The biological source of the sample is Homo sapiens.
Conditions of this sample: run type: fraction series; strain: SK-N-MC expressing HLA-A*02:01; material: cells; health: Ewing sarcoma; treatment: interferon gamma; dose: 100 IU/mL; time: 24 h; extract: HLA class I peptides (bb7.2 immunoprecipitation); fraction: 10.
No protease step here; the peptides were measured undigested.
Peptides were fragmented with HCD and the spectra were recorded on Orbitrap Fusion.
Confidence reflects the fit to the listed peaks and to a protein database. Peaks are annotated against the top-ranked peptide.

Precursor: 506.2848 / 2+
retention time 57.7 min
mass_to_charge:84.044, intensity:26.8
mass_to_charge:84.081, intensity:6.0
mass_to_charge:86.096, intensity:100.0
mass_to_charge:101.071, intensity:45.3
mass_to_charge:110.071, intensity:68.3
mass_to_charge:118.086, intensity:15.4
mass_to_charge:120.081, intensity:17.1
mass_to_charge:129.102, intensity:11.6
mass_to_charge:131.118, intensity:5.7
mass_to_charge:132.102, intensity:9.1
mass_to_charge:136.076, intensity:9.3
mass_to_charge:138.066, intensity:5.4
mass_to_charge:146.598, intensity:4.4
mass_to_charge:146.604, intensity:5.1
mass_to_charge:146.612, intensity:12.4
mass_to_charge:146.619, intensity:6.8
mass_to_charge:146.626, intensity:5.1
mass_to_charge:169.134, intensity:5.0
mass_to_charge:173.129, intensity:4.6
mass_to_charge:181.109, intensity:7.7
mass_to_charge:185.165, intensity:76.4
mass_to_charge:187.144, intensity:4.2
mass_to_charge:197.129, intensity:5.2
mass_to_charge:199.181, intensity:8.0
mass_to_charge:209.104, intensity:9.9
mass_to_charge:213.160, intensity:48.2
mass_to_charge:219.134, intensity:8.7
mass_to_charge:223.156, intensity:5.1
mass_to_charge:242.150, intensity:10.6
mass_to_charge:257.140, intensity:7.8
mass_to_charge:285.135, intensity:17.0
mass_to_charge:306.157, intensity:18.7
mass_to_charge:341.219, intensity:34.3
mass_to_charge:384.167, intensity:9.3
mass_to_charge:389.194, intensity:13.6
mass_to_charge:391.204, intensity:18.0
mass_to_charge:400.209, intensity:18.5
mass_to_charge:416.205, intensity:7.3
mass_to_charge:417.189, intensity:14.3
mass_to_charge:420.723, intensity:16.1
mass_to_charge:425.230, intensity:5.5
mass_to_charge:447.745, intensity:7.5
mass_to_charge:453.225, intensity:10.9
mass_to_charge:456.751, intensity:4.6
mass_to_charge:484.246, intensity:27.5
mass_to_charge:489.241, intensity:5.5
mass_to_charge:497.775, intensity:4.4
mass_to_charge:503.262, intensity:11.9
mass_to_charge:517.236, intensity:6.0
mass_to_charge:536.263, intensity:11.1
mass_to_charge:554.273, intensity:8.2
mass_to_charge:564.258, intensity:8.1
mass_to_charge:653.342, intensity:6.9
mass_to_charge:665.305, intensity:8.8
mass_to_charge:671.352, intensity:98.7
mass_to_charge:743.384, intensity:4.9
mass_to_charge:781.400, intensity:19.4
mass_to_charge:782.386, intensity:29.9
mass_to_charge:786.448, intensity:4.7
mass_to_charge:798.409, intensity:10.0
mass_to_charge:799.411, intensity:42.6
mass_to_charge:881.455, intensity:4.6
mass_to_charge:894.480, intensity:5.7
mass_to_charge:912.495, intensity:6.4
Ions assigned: 118.086 -> y1 +V, 219.134 -> y2 +T, 503.262 -> y4 +HF, 671.352 -> y6 +PA, 799.411 -> y7 +Q, 400.209 -> y7++, 912.495 -> y8 +L, 456.751 -> y8++, 213.160 -> b2 +VL, 341.219 -> b3 +Q, 894.480 -> b8, 447.745 -> b8++, 653.342 -> y6-H2O, 781.400 -> y7-H2O, 782.386 -> y7-NH3, 391.204 -> y7-H2O++, 185.165 -> a2, 497.775 -> prec-NH3++, 181.109 -> internal AH-CO, 209.104 -> internal AH, 242.150 -> internal LQ, 257.140 -> internal HF-CO, 285.135 -> internal HF, 306.157 -> internal PAH, 453.225 -> internal PAHF, 554.273 -> internal PAHFT, 84.044 -> imm(Q-NH3), 86.096 -> imm(L/I), 101.071 -> imm(Q), 110.071 -> imm(H), 120.081 -> imm(F)
Proposed peptides:
  VLQPAHFTV (very high)
Modifications: none; Molecular formula: C48H74N12O12; Monoisotopic mass: 1010.5549 Da; Precursor error: +0.1 ppm; Backbone bonds with an ion: 6 of 8; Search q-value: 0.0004; Organism: Homo sapiens; Measured neutral mass: 1010.555 Da